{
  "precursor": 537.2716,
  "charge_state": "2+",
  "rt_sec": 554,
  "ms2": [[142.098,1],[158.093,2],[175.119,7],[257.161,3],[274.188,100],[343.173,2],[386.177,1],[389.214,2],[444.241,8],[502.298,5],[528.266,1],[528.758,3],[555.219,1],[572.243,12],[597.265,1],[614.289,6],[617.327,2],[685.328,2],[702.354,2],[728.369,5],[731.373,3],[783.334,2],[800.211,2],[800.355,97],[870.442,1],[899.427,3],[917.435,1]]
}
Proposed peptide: ADRNDIDVR, 0.99
PTMs: none; Chemical formula: C42H72N16O17; Mass error: +2.3 ppm; Explained intensity: 93%; Bonds covered: 7 of 8; Source protein: F420-dependent methylenetetrahydromethanopterin dehydrogenase (mtd, Q6M099); Measured neutral mass: 1072.529 Da
Identified fragments:
  274.188 y2
  800.355 b7
  572.243 b5
  444.241 y7++
  175.119 y1
  502.298 y4
  731.373 y6
  528.758 p-NH3++
  257.161 y2-NH3
  899.427 b8
  783.334 b7-NH3
  685.328 b6
  158.093 y1-NH3
  343.173 b3
  617.327 y5
  389.214 y3
  528.266 p-H2O++
  555.219 b5-NH3
  870.442 y7-NH3
  386.177 int. DRN

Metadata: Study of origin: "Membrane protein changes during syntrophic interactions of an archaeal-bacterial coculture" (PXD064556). Species listed for the study: Nitratidesulfovibrio vulgaris str. Hildenborough and Methanococcus maripaludis S2. Experimental condition: treatment: monoculture; material: whole cells; medium: CCMA medium, anaerobic, 37 °C; time: stationary phase. Enzyme used for proteolysis: trypsin. Fragmentation by HCD; spectra measured on Orbitrap Exploris 480.